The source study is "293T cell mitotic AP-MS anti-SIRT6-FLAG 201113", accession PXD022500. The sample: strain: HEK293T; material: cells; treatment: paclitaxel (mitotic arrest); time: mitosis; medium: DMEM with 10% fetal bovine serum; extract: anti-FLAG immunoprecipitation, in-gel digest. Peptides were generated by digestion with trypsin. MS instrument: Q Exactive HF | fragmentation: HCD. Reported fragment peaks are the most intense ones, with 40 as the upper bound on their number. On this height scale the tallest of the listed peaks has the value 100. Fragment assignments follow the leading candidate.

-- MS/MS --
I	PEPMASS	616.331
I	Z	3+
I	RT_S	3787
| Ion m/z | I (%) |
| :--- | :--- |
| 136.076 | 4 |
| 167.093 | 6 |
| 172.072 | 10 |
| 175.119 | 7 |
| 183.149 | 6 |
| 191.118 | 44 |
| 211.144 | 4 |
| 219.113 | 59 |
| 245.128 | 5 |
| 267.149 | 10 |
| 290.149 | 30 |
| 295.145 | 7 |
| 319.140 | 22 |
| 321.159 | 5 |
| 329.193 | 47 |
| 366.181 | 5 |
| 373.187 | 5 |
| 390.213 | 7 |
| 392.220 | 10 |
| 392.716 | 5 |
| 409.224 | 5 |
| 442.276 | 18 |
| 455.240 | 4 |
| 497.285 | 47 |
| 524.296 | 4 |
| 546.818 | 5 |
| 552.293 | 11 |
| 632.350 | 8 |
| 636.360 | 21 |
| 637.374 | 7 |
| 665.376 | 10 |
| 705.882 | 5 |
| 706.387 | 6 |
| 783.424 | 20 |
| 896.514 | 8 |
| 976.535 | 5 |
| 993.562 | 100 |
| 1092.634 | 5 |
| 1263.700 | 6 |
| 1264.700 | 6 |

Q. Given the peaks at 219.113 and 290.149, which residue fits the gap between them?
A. Delta = 71.036; match: alanine (A) (residue mass 71.037).

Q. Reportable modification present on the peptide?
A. Yes, it is modified: carbamidomethylation on H12.

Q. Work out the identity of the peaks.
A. internal GN at 172.072; y1 at 175.119; internal PI-CO at 183.149; a2 at 191.118; internal PI at 211.144; b2 at 219.113; internal FF-CO at 267.149; b3 at 290.149; internal FF at 295.145; internal FGN at 319.140; y3 at 329.193; internal AFF at 366.181; y6++ at 392.220; y4 at 442.276; internal IFH(cam) at 455.240; y8++ at 497.285; y9++ at 546.818; internal PIFH(cam) at 552.293; y11++ at 632.350; y5 at 636.360; internal PIFH(cam)I at 665.376; y12++ at 705.882; y12++ M+1 at 706.387; y6 at 783.424; y7 at 896.514; y8-NH3 at 976.535; y8 at 993.562; y9 at 1092.634; y11 at 1263.700; y11 M+1 at 1264.700

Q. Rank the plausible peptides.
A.
  FAAFFGNVPIFH(cam)IPGR	good, 90%

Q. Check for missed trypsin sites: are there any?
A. None.

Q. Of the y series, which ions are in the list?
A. y1, y3, y4, y5, y6, y7, y8, y9, y11 and y12.

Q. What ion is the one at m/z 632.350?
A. The peak at m/z 632.350 is y11++: the last 11 residues (GNVPIFHIPGR), charge 2+.

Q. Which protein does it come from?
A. Pre-mRNA-splicing factor ATP-dependent RNA helicase PRP16 (DHX38, Q92620), residues 692 to 707.